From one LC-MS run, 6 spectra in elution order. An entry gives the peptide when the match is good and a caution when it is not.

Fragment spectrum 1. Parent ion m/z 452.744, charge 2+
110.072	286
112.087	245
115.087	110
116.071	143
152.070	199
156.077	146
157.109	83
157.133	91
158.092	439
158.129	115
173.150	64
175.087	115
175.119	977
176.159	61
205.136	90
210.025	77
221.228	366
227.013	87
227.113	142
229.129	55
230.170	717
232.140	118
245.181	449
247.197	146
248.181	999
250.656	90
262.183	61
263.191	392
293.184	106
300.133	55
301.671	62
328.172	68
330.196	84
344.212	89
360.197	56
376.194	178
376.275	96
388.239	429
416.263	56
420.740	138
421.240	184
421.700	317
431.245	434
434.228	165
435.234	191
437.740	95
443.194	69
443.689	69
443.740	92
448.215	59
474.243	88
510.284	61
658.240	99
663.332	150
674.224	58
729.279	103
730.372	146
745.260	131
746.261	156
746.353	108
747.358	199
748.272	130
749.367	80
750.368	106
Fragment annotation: no ion series assigned
Assignment: not identified

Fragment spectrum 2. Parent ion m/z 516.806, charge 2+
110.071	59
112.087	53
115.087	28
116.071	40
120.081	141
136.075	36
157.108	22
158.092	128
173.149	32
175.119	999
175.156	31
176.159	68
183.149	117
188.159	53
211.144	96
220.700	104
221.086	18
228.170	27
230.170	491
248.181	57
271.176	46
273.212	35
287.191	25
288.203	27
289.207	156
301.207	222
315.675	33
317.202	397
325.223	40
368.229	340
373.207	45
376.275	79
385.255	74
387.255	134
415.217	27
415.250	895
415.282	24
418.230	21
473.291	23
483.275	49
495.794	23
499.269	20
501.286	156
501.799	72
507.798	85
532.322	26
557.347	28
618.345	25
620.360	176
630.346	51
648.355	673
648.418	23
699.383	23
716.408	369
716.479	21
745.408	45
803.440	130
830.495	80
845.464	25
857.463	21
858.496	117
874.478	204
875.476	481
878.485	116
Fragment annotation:
| m/z | ion |
|---|---|
| 175.119 | y(1) +R |
| 288.203 | y(2) +I |
| 385.255 | y(3) +P |
| 532.322 | y(4) +F |
| 716.408 | y(6) +PS |
| 317.202 | b(1) +(+229.16)-S |
| 501.286 | b(3) +PS |
| 648.355 | b(4) +F |
| 745.408 | b(5) +P |
| 858.496 | b(6) +I |
| 157.108 | y(1)-H2O |
| 158.092 | y(1)-NH3 |
| 271.176 | y(2)-NH3 |
| 368.229 | y(3)-NH3 |
| 699.383 | y(6)-NH3 |
| 483.275 | b(3)-H2O |
| 630.346 | b(4)-H2O |
| 289.207 | a(1) |
| 473.291 | a(3) |
| 620.360 | a(4) |
| 830.495 | a(6) |
| 507.798 | precursor-H2O 2+ |
| 183.149 | int PI-CO |
| 211.144 | int PI |
| 112.087 | imm. R-NH3 |
| 120.081 | imm. F |
| 230.170 | tag ion |
Assignment: (+229.16)-SPSFPIR, 0.85
Modifications: a TMT 6/10/11-plex tag on the N-terminus
Molecular formula: C45[13C]4H78N11[15N]O12
Explained intensity: 60%
Stretches of unproven order: P2-S3

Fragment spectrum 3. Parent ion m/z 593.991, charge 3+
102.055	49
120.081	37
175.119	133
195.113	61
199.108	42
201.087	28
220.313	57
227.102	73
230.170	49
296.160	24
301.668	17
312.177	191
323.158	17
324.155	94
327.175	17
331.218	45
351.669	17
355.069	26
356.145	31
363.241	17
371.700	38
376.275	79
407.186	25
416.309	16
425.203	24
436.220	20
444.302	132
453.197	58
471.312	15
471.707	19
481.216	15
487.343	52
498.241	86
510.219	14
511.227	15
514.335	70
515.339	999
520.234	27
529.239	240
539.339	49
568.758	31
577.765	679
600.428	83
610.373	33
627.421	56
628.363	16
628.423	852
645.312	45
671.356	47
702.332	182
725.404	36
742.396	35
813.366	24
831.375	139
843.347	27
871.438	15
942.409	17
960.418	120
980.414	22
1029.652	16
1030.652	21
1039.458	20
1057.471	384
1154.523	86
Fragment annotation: no ion series assigned
Assignment: no peptide assigned
Some peaks fit a peptide that may have been co-isolated: (+229.16)-TLAIPPEEGFGEHR/3 at m/z 594.65, with y(1) 175.119, y(2) 312.177, b(2) 444.302, y(4) 498.241, b(3) 515.339, b(4) 628.423, y(5) 645.312, y(6) 702.332, y(7) 831.375, y(8) 960.418, y(9) 1057.471, y(10) 1154.523

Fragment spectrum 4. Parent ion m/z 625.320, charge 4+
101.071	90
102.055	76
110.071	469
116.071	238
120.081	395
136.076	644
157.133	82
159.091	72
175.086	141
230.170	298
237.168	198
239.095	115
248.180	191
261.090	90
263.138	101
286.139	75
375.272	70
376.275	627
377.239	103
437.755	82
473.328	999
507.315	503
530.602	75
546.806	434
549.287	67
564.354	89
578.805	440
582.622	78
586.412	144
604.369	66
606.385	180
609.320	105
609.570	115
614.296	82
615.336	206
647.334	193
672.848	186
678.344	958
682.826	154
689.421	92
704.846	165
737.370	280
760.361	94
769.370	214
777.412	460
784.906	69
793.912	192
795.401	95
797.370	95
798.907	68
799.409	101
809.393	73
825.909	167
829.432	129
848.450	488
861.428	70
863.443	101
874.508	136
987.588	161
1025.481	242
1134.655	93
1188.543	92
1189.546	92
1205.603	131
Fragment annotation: no ion series assigned
Assignment: unassigned

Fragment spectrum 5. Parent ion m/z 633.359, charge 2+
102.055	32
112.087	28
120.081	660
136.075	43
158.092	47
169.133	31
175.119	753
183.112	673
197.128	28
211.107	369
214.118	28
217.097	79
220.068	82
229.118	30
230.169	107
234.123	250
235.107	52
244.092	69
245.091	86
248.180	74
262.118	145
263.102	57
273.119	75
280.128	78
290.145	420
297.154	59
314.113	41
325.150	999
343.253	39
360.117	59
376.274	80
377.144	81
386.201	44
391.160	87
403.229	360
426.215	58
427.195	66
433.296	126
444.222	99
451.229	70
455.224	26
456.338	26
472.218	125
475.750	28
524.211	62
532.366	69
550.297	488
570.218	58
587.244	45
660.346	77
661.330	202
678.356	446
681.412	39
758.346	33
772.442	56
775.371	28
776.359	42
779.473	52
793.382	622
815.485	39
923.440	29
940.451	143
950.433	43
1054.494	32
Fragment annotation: no ion series assigned
Assignment: no reliable match

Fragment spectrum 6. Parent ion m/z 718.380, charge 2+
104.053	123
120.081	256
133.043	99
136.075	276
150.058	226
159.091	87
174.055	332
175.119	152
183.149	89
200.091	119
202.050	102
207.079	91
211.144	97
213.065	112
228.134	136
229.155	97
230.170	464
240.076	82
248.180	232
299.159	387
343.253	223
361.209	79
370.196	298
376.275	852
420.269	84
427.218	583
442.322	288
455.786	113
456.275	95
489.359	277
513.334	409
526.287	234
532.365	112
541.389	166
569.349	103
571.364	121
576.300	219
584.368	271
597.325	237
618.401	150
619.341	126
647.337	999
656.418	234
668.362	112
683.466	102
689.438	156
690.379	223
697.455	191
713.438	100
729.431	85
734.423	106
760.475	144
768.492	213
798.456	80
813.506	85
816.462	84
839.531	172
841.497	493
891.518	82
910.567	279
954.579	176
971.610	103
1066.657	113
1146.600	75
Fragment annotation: no ion series assigned
Assignment: unassigned

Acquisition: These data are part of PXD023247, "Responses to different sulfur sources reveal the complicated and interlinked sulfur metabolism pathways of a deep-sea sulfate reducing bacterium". The sample is from Oceanidesulfovibrio marinus. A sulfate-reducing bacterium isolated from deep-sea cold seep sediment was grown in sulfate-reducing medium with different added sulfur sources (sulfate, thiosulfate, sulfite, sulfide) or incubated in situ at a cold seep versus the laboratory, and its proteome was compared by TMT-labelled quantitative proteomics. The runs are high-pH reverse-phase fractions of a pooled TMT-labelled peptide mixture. Conditions of this sample: run type: fraction series; strain: CS1; material: cells. The protease used was trypsin. MS instrument: Q Exactive Plus | fragmentation: HCD.